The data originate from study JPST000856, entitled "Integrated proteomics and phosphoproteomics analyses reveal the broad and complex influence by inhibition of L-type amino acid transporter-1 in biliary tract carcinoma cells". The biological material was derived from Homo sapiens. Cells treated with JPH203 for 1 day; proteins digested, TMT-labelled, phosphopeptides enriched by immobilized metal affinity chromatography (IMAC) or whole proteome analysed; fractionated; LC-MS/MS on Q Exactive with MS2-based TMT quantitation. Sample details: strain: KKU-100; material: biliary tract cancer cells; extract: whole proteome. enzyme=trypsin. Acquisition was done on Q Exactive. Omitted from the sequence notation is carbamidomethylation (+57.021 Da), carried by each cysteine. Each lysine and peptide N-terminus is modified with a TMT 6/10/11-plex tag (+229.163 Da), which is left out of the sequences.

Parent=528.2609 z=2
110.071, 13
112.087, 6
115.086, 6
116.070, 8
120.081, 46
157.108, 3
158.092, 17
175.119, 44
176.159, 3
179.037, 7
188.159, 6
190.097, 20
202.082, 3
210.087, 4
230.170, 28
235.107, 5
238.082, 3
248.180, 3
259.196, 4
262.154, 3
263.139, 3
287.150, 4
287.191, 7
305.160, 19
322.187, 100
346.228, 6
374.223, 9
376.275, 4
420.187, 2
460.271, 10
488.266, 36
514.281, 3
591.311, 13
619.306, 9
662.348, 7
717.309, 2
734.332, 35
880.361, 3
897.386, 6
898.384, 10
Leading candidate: GSNMDFR
Reliability: 0.99
PTMs: only the fixed ones
Chemical formula: C41[13C]4H71N12[15N]O14S
Precursor error: +0.4 ppm
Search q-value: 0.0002
From protein: Eukaryotic translation initiation factor 4H (EIF4H, Q15056)
Location: 192-198
Species: Homo sapiens
Neutral mass: 1054.507 Da
What each peak is: y1 (175.119), y2 (322.187), b1 (287.191), b2 (374.223), b3 (488.266), b4 (619.306), b5 (734.332), y1-H2O (157.108), y1-NH3 (158.092), y2-NH3 (305.160), y3-NH3 (420.187), b5-NH3 (717.309), a1 (259.196), a2 (346.228), a3 (460.271), a4 (591.311), int. SN (202.082), immonium R-NH3 (112.087), immonium F (120.081), whole tag (230.170)